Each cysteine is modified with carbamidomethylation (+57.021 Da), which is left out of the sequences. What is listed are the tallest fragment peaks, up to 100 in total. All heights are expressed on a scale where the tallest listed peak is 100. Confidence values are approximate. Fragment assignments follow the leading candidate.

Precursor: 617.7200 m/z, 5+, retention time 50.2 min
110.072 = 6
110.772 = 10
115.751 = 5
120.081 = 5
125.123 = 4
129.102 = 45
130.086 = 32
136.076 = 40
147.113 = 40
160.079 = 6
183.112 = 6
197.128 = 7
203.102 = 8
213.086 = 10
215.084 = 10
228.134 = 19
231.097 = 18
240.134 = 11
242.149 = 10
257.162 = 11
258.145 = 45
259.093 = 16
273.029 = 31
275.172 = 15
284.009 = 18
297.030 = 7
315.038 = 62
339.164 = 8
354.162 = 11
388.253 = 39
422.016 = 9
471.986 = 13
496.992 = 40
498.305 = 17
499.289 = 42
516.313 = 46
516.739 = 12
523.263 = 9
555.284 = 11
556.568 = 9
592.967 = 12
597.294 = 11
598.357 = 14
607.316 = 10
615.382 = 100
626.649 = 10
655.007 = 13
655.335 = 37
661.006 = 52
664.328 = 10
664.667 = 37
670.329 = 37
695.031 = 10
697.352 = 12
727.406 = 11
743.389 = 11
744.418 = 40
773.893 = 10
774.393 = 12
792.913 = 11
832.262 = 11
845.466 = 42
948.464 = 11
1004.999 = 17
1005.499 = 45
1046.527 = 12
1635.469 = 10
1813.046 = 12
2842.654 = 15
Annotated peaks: y5+ at 615.38 | y4+ at 516.31 | b17++ isotope at 1005.50 | y1-H2O+ at 129.10 | y2-NH3+ at 258.15 | y7+ at 845.47 | y4-NH3+ at 499.29 | y6+ at 744.42 | y1+ at 147.11 | imm. Y at 136.08 | y3+ at 388.25 | b17+++ at 670.33 | y1-NH3+ at 130.09 | int NL at 228.13 | a2+ at 231.10 | y4-H2O+ at 498.31 | b17++ at 1005.00 | b2+ at 259.09 | y2+ at 275.17 | y5-NH3+ at 598.36 | b13++ isotope at 774.39 | b16++ at 948.46 | b3-H2O+ at 354.16 | y6-NH3+ at 727.41 | b5-H2O+ at 597.29 | y2-H2O+ at 257.16 | b13++ at 773.89 | int QI at 242.15 | imm. H at 110.07
What it could be: {"EEIKDDNPHLKNLYEGLVMTEVQIQK as its M+1 isotope": 0.90}
Monoisotopic mass: 3082.5645 Da
Matched intensity: 57%
Bond coverage: 11 of 25
Protein: GrpE protein homolog 1, mitochondrial (GRPEL1, Q9HAV7)
Position in protein: 128-153
Order not shown by the fragments: I3-L13, Y14-G16, V18-M19

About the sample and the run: Organism of origin: Homo sapiens. The digestion used trypsin. Fragmentation: HCD.